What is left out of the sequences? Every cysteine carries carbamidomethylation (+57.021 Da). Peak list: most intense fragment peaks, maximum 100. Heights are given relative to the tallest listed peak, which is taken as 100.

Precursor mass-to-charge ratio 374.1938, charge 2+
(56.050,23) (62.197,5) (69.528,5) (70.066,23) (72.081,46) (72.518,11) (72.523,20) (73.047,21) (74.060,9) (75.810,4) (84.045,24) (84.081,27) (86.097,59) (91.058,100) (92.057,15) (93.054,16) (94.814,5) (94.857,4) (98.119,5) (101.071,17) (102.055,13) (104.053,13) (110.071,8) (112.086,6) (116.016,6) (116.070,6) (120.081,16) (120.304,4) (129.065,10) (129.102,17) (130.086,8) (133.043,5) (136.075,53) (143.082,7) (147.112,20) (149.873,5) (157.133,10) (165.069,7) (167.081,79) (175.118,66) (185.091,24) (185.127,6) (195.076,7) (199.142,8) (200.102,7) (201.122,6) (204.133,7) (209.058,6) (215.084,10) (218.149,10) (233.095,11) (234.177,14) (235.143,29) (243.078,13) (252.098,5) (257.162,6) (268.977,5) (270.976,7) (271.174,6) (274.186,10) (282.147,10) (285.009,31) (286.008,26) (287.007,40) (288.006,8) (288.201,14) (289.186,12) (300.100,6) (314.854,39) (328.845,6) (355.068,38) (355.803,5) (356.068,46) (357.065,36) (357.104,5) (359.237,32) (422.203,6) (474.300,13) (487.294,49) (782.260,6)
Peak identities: y1 at 175.118, y2 at 288.201, y3 at 359.237, y5 at 487.294, y2-NH3 at 271.174, b2-H2O at 243.078, b3-H2O at 300.100, a1 at 102.055, a2 at 233.095, imm E-H2O at 84.045, imm L/I at 86.097, imm M at 104.053, imm R-NH3 at 112.086
Suggested sequence: EMGAALR [0.95]
Elemental formula: C30H54N10O10S; Share of listed intensity explained: 22%; Bonds covered: 4 of 6

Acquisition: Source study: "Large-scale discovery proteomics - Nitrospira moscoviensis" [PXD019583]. Species of origin: Nitrospira moscoviensis. Sample conditions: run type: fraction series; strain: M-1; genome: NZ_CP011801.1; material: cells; medium: NOB mineral salts medium with nitrite; setting: membrane bioreactor, steady state; extract: soluble protein fraction, high pH reversed-phase fractionated; fraction: high pH fraction 8. Protease: trypsin. Instrument | Q Exactive.